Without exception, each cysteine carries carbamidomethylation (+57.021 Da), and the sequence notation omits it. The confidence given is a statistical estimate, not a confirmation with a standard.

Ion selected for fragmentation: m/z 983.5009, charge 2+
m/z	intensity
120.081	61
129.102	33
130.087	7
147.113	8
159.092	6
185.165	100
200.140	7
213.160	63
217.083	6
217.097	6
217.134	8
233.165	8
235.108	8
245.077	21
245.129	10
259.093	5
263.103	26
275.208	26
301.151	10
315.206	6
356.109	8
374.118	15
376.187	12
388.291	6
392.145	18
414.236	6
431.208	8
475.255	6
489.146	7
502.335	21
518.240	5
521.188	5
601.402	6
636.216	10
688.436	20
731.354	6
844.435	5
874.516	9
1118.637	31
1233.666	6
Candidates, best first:
  VLFDEEDPFWSVNIKK | high
Modifications: none
Monoisotopic mass: 1964.9884 Da
Mass error: -0.6 ppm
Backbone bonds with an ion: 11 of 15
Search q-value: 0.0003
Identified fragments:
120.081	61	Imm-F
129.102	33	y1-H2O
130.087	7	y1-NH3
147.113	8	y1
159.092	6	Imm-W
185.165	100	a2
200.140	7	?
213.160	63	b2
217.083	6	int(DE-CO)
217.097	6	?
217.134	8	int(PF-CO)
233.165	8	?
235.108	8	int(FD-CO)
245.077	21	int(DE)
245.129	10	int(PF)
259.093	5	int(EE)
263.103	26	int(FD)
275.208	26	y2
301.151	10	int(SVN)
315.206	6	?
356.109	8	int(DEE-H2O)
374.118	15	int(DEE)
376.187	12	int(LFD)
388.291	6	y3
392.145	18	int(FDE)
414.236	6	int(SVNI)
431.208	8	int(PFW)
475.255	6	b4
489.146	7	int(DEED)
502.335	21	y4
518.240	5	int(PFWS)
521.188	5	int(FDEE)
601.402	6	y5
636.216	10	?
688.436	20	y6
731.354	6	int(PFWSVN)
844.435	5	?
874.516	9	y7
1118.637	31	y9
1233.666	6	y10

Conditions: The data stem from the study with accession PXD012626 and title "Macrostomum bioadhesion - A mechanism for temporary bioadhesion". Biological source: Macrostomum lignano. Sample conditions: strain: DV1. Proteolysis was carried out with trypsin. Precursors were fragmented using HCD; instrument: Q Exactive.